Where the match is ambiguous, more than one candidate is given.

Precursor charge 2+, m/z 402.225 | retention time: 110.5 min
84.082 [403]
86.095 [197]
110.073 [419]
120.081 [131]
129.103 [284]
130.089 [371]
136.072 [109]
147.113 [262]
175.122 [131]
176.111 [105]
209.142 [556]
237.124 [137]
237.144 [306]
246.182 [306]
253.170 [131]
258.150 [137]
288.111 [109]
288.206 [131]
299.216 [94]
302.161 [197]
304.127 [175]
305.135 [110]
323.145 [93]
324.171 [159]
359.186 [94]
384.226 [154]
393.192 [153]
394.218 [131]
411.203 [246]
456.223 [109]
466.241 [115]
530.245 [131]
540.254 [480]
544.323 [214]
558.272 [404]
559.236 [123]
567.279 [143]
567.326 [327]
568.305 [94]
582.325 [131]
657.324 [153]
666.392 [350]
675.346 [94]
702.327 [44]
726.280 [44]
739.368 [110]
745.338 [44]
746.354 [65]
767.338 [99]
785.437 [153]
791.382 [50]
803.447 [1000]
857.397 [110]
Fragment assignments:
- 147.113: y1
- 246.182: y2
- 567.326: y5
- 666.392: y6
- 237.144: b2
- 324.171: b3
- 411.203: b4
- 558.272: b5
- 657.324: b6
- 129.103: y1-H2O
- 130.089: y1-NH3
- 393.192: b4-H2O
- 540.254: b5-H2O
- 209.142: a2
- 803.447: prec
- 84.082: immonium K-NH3
- 110.073: immonium H
- 120.081: immonium F
Suggested sequence: HVSSFVK
ID confidence: high, 99%
Alternatives: -
Calculated mass: 802.4337 Da | Share of listed intensity explained: 61% | Bond coverage: 6 of 6 | Neutral mass: 802.435 Da | Residues whose order the peaks leave open: none

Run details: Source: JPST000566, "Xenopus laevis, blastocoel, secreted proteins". Sample source (organism): Xenopus laevis. Proteome analysis of blastocoel fluid from Xenopus laevis embryos to identify secreted proteins, using sensitive nanoLC-MS/MS with miniaturized spray columns. NanoLC-MS/MS with miniaturized spray columns on Orbitrap Fusion Lumos, TripleTOF 5600 or Q Exactive. Digestion protease: trypsin.